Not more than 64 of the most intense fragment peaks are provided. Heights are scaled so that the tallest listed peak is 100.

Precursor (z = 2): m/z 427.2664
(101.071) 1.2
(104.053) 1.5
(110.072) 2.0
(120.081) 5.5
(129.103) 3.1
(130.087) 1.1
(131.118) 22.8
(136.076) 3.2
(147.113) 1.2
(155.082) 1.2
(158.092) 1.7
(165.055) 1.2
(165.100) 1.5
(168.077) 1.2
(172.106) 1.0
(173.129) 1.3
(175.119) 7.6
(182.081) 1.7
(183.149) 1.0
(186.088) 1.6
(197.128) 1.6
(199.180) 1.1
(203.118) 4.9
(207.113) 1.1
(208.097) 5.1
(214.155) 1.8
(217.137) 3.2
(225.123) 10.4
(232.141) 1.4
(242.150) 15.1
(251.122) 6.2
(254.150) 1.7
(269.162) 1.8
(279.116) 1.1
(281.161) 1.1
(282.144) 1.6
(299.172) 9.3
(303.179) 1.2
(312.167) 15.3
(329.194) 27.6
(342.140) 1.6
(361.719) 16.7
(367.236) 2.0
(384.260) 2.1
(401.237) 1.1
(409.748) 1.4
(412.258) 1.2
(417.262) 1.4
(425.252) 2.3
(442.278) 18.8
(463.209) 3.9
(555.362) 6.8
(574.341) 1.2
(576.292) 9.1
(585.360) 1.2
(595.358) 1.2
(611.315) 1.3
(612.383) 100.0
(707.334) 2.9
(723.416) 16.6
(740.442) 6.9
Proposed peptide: LQGILPGR
Probability correct: 99%
Monoisotopic mass: 852.5181 Da | Mass error: +0.1 ppm | Explained intensity: 67% | Taxon: Vibrio cholerae | Measured neutral mass: 852.518 Da
Explained peaks: 612.383 y6, 329.194 y3, 442.278 y4, 723.416 y7-17, 312.167 y3-17, 242.150 b2, 225.123 b2-17, 299.172 b3, 175.119 y1, 740.442 y7, 555.362 y5, 425.252 y4-17, 384.260 a4, 214.155 a2, 158.092 y1-17, 282.144 b3-17, 186.088 int. QG, 232.141 y2, 595.358 y6-17, 101.071 imm Q, 412.258 b4, 155.082 int. PG, 281.161 b3-18

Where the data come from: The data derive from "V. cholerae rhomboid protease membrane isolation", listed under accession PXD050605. Taxon: Vibrio cholerae O1 biovar El Tor str. N16961. The digesting enzyme was trypsin. Data were collected on Orbitrap Fusion Lumos.